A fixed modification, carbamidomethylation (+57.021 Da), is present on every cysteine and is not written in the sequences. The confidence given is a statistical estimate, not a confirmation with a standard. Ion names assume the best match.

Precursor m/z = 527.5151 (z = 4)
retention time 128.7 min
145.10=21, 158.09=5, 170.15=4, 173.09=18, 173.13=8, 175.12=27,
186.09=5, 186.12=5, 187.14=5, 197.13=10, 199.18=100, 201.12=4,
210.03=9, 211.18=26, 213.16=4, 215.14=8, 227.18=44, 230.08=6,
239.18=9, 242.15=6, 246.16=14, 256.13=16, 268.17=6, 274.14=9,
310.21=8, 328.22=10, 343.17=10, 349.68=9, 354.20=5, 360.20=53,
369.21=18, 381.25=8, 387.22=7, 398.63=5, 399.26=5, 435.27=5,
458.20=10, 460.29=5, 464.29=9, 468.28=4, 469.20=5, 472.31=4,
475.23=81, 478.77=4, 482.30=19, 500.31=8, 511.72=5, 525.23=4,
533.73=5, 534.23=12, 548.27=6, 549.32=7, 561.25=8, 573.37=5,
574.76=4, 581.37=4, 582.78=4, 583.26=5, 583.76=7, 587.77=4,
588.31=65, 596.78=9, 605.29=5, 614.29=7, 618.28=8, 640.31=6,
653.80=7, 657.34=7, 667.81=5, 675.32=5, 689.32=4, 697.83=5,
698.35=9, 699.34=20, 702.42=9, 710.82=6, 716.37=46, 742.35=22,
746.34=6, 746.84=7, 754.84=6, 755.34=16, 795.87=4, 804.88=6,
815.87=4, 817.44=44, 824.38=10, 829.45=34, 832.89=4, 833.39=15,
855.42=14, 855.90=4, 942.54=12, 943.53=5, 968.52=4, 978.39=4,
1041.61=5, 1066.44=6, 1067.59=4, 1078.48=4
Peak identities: {"175.12": "y(1) +R", "246.16": "y(2) +A", "360.20": "y(3) +N", "475.23": "y(4) +D", "588.31": "y(5) +I", "716.37": "y(6) +Q", "829.45": "y(7) +L", "942.54": "y(8) +L", "1041.61": "y(9) +V", "754.84": "y(13)++", "227.18": "b(2) +IL", "328.22": "b(3) +T", "399.26": "b(4) +A", "500.31": "b(5) +T", "1066.44": "b(10)", "158.09": "y(1)-NH3", "343.17": "y(3)-NH3", "458.20": "y(4)-NH3", "699.34": "y(6)-NH3", "349.68": "y(6)-H2O++", "310.21": "b(3)-H2O", "381.25": "b(4)-H2O", "482.30": "b(5)-H2O", "581.37": "b(6)-H2O", "199.18": "a(2)", "472.31": "a(5)", "145.10": "int. TA-CO", "173.09": "int. TA", "173.13": "int. TV-CO", "186.09": "int. NA", "187.14": "int. LT-CO", "197.13": "int. LT-H2O", "201.12": "int. TV", "213.16": "int. VL", "215.14": "int. LT", "230.08": "int. DN", "242.15": "int. LQ", "256.13": "int. TAT-H2O", "274.14": "int. TAT", "387.22": "int. LTAT"}
Top candidate: ILTATVDNANVLLQIDNAR with an iron(III) ion in place of three protons (+52.911 Da); the site is not settled
Assignment confidence: 0.90
Next best: nothing close
Protein match: Keratin, type I cytoskeletal 14 (KRT14, P02533) | Observed mass: 2106.031 Da

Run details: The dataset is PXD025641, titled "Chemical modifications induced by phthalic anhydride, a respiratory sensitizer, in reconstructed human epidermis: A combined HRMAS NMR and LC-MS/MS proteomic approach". The biological material was derived from Homo sapiens. Proteins precipitated with ammonium acetate in methanol, reduced with DTT, alkylated with iodoacetamide, trypsin digested; C18 nanoLC (160 min gradient), Orbitrap with HCD fragmentation, data-dependent MS/MS. Recorded for this sample: material: reconstructed human epidermis. Protease used: trypsin. Instrument | Q Exactive HF.